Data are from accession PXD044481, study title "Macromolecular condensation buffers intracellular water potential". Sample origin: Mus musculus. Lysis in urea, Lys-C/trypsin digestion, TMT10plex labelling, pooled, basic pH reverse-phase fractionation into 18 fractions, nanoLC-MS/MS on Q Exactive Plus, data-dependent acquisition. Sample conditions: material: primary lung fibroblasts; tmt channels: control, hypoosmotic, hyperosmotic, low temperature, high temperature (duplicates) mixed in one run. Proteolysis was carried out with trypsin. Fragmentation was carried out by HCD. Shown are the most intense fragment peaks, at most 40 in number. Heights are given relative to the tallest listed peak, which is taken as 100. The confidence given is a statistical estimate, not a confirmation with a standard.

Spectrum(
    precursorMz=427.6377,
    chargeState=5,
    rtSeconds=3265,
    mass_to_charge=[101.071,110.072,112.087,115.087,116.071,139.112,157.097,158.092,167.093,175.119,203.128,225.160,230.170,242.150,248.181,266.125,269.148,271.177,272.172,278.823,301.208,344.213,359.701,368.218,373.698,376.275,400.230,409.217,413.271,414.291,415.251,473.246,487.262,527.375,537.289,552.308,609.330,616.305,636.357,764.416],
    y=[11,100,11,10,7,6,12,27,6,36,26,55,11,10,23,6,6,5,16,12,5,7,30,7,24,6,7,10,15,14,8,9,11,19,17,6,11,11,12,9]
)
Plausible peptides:
1. (+229.16)-NAHGHAQAGALLQVHQPR [secure, 99%]
Modified residues: a TMT 6/10/11-plex tag on the N-terminus
Molecular formula: C89[13C]4H149N32[15N]O25
Theoretical neutral mass: 2133.1507 Da
Share of listed intensity explained: 56%
Organism: Mus musculus
Stretches of unproven order: A8-L12
Explained peaks: 175.119 y1, 272.172 y2, 400.230 y3, 537.289 y4, 269.148 y4^2, 636.357 y5, 764.416 y6, 344.213 b1, 415.251 b2, 552.308 b3, 609.330 b4, 373.698 b5^2, 409.217 b6^2, 473.246 b7^2, 158.092 y1-17, 242.150 internal LQ, 266.125 internal HQ, 101.071 immonium Q, 110.072 immonium H, 112.087 immonium R-17, 230.170 tag ion